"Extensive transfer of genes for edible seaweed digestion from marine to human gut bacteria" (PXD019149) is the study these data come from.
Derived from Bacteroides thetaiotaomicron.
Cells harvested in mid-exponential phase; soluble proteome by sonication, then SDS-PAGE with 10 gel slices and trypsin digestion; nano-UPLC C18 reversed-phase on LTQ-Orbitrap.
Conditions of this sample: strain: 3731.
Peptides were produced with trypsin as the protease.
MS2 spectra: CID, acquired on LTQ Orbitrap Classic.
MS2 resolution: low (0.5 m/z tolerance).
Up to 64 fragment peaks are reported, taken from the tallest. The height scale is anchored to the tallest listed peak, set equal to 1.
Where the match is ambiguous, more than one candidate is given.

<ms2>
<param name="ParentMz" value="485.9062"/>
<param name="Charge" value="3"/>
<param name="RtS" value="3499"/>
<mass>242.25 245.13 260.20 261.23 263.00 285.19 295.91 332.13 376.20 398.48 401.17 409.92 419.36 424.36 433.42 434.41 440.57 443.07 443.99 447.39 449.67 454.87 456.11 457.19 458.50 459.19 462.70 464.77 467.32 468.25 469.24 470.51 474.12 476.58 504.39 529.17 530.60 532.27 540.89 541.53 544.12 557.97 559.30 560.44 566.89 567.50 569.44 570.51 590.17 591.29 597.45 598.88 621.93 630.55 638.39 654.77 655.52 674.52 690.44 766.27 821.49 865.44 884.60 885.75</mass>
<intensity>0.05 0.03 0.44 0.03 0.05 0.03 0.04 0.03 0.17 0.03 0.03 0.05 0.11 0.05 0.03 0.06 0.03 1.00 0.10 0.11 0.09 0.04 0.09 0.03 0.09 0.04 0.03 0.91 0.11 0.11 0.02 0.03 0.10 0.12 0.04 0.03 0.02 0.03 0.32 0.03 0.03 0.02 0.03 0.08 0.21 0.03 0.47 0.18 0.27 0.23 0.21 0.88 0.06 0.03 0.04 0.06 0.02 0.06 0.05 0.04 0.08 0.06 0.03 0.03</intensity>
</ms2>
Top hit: M(+15.99)DLFDKVSEDIK (0.99)
Modifications: oxidation on M1 | Mass error: +0.3 ppm | Intensity explained: 32% | Bond coverage: 8 of 11 | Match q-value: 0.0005 | Measured neutral mass: 1454.697 Da
Interpreted peaks: 260.20 y2 +IK, 504.39 y4 +ED, 690.44 y6 +VS, 409.92 y7^2 +K, 467.32 y8^2 +D, 540.89 y9^2 +F, 597.45 y10^2 +L, 263.00 b2 +M(+15.99)D, 376.20 b3 +L, 638.39 b5 +FD, 766.27 b6 +K, 865.44 b7 +V, 476.58 b8^2 +S, 598.88 b10^2 +ED